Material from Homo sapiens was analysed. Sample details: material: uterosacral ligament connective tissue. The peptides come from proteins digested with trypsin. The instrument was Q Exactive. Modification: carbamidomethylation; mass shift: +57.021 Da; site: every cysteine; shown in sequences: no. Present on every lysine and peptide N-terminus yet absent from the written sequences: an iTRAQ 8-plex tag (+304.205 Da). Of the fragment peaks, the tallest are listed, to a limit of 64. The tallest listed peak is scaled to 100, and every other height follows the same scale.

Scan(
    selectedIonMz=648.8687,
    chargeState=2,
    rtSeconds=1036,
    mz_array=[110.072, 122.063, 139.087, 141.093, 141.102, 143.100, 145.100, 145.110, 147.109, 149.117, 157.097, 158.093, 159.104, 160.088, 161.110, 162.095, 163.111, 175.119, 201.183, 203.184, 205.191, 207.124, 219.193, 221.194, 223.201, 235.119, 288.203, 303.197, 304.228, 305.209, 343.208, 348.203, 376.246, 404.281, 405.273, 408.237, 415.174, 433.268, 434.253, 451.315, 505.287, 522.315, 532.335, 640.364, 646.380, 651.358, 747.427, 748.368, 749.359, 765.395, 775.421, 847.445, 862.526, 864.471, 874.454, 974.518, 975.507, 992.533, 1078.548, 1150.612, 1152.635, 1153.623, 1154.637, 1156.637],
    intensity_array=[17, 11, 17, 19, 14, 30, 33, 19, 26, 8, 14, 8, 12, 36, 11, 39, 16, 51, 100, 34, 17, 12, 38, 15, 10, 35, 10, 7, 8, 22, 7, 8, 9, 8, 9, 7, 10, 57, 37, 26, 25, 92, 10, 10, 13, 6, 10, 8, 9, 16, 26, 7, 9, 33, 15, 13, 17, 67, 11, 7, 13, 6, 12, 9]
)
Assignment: QVNEPHIR
Match confidence: confident
PTMs: only the fixed ones | Molecular formula: C49[13C]7H93N18[15N]O16 | Matched intensity: 32% | Bond coverage: 6 of 7 | Source protein: Collagen alpha-1(VI) chain (COL6A1, P12109) | Residues: 977-984 | Measured neutral mass: 1295.723 Da
Annotated peaks:
y1	175.119
y2	288.203
y4	522.315
y5	651.358
y6	765.395
y7	864.471
b1	433.268
b2	532.335
b3	646.380
b4	775.421
y1-NH3	158.093
y3-NH3	408.237
y4-NH3	505.287
y6-NH3	748.368
y7-NH3	847.445
a1	405.273
a4	747.427
parent-NH3 2+	640.364
internal-PHI	348.203
H immonium	110.072